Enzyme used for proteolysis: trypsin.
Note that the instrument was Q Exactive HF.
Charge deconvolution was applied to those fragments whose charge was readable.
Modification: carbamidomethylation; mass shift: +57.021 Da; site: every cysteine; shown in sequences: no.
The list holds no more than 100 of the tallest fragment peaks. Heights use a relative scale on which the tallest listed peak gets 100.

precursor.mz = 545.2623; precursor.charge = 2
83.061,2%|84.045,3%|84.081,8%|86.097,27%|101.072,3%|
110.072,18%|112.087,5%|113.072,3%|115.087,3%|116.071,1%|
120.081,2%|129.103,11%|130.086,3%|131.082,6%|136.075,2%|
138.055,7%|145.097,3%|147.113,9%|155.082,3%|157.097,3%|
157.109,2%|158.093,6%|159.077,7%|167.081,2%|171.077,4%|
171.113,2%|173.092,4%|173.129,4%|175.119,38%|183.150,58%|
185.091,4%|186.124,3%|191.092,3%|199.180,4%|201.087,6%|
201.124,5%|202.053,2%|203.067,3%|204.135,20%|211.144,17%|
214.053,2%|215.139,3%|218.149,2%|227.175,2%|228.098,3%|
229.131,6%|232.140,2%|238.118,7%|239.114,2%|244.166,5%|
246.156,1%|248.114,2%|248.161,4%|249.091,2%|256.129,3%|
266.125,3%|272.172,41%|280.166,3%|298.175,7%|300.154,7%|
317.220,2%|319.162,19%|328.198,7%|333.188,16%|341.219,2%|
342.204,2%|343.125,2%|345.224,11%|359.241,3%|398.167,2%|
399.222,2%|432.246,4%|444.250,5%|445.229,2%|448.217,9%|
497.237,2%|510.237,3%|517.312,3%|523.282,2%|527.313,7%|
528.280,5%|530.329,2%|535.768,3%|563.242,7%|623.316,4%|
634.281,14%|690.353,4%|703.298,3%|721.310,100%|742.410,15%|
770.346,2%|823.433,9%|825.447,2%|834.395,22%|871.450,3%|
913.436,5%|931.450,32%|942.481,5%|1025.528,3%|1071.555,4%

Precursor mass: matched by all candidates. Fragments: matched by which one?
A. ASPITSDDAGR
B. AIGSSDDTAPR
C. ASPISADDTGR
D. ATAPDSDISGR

C - ASPISADDTGR. Ion types: b and y; matched: 7 for A, 3 for B, 11 for C and 3 for D.

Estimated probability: 99%
Assignments:
86.097	immonium L/I
112.087	immonium R-NH3
131.082	a_2
157.109	y_1-H2O
158.093	y_1-NH3
159.077	b_2
175.119	y_1
232.140	y_2
238.118	b_3-H2O
256.129	b_3
280.166	int. SPI-H2O
298.175	int. SPI
333.188	y_3
448.217	y_4
563.242	y_5
634.281	y_6
703.298	y_7-H2O
721.310	y_7
834.395	y_8
913.436	y_9-H2O
931.450	y_9